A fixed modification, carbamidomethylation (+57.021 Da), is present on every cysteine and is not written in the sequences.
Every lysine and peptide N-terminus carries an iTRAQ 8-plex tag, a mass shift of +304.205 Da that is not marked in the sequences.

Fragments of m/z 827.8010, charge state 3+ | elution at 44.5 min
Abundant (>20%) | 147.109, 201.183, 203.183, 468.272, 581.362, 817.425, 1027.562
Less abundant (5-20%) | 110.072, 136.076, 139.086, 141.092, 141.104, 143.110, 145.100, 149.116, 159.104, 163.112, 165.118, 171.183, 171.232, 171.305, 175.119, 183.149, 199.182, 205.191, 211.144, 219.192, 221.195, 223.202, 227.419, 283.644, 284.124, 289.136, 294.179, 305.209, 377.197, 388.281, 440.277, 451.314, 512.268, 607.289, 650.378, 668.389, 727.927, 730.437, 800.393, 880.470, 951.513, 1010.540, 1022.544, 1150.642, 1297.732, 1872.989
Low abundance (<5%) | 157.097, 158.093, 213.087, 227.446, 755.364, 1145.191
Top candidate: YISPDAAKPIPITEAMR, 0.99
Modified residues: only the fixed ones | Elemental formula: C98[13C]14H185N27[15N]2O31S | Calculated mass: 2480.3922 Da | Backbone bonds with an ion: 11 of 16 | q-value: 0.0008 | Measured neutral mass: 2480.381 Da | Residues the ladder does not order: P4-D5, P9-I10, P11-I12, T13-E14, A15-M16
Labelled peaks: 175.119 -> y1, 377.197 -> y3, 607.289 -> y5, 817.425 -> y7, 1027.562 -> y9, 730.437 -> y10(2+), 468.272 -> b1, 581.362 -> b2, 668.389 -> b3, 880.470 -> b5, 951.513 -> b6, 1022.544 -> b7, 727.927 -> b8(2+), 158.093 -> y1-NH3, 289.136 -> y2-NH3, 800.393 -> y7-NH3, 1010.540 -> y9-NH3, 650.378 -> b3-H2O, 440.277 -> a1, 183.149 -> internal-PI-CO, 211.144 -> internal-PI, 213.087 -> internal-PD, 284.124 -> internal-PDA, 512.268 -> internal-PITEA, 136.076 -> immonium Y

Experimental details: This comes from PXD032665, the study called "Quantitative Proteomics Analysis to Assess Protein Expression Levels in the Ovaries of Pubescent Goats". Sample source (organism): Capra hircus. Conditions of this sample: strain: Anhui white goat; material: ovary; itraq mix: prepubertal and pubertal ovaries. The protease used was trypsin. Spectrometer: Q Exactive HF.